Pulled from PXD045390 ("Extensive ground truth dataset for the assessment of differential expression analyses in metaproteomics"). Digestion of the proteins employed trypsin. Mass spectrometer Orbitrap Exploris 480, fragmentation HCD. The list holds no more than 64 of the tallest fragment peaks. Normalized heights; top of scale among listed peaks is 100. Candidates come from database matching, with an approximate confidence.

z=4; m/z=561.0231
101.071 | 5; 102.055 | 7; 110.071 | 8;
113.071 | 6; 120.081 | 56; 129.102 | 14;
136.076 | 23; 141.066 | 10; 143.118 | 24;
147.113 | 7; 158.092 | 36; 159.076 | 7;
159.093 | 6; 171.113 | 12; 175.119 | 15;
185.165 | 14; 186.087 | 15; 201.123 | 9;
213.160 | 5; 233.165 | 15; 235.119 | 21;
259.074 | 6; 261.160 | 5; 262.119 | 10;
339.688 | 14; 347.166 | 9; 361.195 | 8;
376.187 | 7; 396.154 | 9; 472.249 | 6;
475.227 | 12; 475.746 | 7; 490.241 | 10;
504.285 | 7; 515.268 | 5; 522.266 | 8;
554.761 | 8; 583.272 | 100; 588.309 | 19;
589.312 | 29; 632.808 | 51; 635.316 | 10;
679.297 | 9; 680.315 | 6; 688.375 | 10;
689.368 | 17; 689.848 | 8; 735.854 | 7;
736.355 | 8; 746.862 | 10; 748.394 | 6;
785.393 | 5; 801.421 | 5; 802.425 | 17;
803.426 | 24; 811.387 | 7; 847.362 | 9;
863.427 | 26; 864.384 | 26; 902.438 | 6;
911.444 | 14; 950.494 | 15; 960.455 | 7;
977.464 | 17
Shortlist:
1) NAPHTVEDLVGEWDRPYSR	99%
PTMs: none
Chemical formula: C98H145N29O32
Measured neutral mass: 2240.063 Da
Order taken from the database: N1-A2, P3-H4, T5-V6, W13-D14, P16-S18
Matched peaks:
101.071 | 5 none; 102.055 | 7 imm. E; 110.071 | 8 imm. H;
113.071 | 6 none; 120.081 | 56 none; 129.102 | 14 none;
136.076 | 23 imm. Y; 141.066 | 10 none; 143.118 | 24 none;
147.113 | 7 none; 158.092 | 36 a2; 159.076 | 7 none;
159.093 | 6 imm. W; 171.113 | 12 none; 175.119 | 15 y1;
185.165 | 14 int LV-CO; 186.087 | 15 b2; 201.123 | 9 int TV;
213.160 | 5 int LV; 233.165 | 15 none; 235.119 | 21 int PH;
259.074 | 6 none; 261.160 | 5 none; 262.119 | 10 none;
339.688 | 14 y5^2; 347.166 | 9 none; 361.195 | 8 none;
376.187 | 7 none; 396.154 | 9 none; 472.249 | 6 none;
475.227 | 12 none; 475.746 | 7 none; 490.241 | 10 y7^2;
504.285 | 7 none; 515.268 | 5 none; 522.266 | 8 y4;
554.761 | 8 y8^2; 583.272 | 100 y9^2; 588.309 | 19 none;
589.312 | 29 none; 632.808 | 51 y10^2; 635.316 | 10 none;
679.297 | 9 none; 680.315 | 6 none; 688.375 | 10 none;
689.368 | 17 none; 689.848 | 8 none; 735.854 | 7 none;
736.355 | 8 none; 746.862 | 10 y12^2; 748.394 | 6 none;
785.393 | 5 none; 801.421 | 5 none; 802.425 | 17 none;
803.426 | 24 none; 811.387 | 7 y13^2; 847.362 | 9 b8-NH3;
863.427 | 26 none; 864.384 | 26 b8; 902.438 | 6 y15-H2O^2;
911.444 | 14 y15^2; 950.494 | 15 none; 960.455 | 7 none;
977.464 | 17 b9
Probable second peptide in the scan: GLFNVIQGDR (2+), giving b2 (171.113), y3 (347.166), y4 (475.227), y5 (588.309), y7 (801.421)